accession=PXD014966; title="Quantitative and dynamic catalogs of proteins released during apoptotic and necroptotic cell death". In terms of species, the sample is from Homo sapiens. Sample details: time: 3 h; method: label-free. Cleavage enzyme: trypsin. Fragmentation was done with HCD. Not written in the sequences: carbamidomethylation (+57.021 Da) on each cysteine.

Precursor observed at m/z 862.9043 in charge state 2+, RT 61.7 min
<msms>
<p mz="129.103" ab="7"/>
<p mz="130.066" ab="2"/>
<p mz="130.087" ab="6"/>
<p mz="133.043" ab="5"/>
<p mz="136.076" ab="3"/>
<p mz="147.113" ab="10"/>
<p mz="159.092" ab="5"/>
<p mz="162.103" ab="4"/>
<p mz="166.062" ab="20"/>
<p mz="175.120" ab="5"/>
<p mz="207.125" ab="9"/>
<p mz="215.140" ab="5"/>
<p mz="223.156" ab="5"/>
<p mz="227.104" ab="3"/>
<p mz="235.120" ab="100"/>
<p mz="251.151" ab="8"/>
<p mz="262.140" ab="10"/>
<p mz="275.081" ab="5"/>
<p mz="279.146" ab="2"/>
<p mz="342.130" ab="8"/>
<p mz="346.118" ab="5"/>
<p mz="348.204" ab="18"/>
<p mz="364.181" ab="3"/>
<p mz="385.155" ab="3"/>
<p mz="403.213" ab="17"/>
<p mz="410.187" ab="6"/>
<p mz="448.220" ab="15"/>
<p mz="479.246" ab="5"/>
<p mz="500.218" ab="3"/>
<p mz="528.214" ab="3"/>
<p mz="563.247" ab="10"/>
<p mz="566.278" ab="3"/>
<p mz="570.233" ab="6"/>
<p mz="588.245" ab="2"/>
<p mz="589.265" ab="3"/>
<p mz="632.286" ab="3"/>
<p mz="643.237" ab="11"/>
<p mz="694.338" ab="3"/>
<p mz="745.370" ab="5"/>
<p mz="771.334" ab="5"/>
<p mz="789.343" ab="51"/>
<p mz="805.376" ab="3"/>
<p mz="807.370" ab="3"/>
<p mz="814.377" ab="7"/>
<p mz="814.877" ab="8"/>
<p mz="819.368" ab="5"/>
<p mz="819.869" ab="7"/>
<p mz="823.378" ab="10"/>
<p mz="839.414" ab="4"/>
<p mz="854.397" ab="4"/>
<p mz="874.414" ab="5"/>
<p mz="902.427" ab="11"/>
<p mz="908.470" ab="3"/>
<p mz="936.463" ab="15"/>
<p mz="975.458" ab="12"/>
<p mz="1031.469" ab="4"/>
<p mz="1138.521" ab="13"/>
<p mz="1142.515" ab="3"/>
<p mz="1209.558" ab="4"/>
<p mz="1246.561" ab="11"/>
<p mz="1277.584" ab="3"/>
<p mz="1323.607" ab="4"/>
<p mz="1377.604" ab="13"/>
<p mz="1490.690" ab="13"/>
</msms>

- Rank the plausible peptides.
  PHLMSQELPEDWDK
Confidence: very high

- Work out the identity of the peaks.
  - 147.113: y1
- 262.140: y2
- 448.220: y3
- 563.247: y4
- 789.343: y6
- 902.427: y7
- 1031.469: y8
- 1246.561: y10
- 1377.604: y11
- 1490.690: y12
- 814.377: y13++
- 235.120: b2
- 348.204: b3
- 479.246: b4
- 566.278: b5
- 694.338: b6
- 823.378: b7
- 936.463: b8
- 1277.584: b11
- 129.103: y1-H2O
- 130.087: y1-NH3
- 771.334: y6-H2O
- 805.376: b7-H2O
- 207.125: a2
- 908.470: a8
- 854.397: precursor-NH3++
- 223.156: HL-CO internal
- 227.104: PE internal
- 251.151: HL internal
- 342.130: PED internal
- 528.214: PEDW internal
- 643.237: PEDWD internal
- 159.092: imm(W)
- 814.877: y13++ 13C

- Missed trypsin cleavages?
  Missed sites: 0.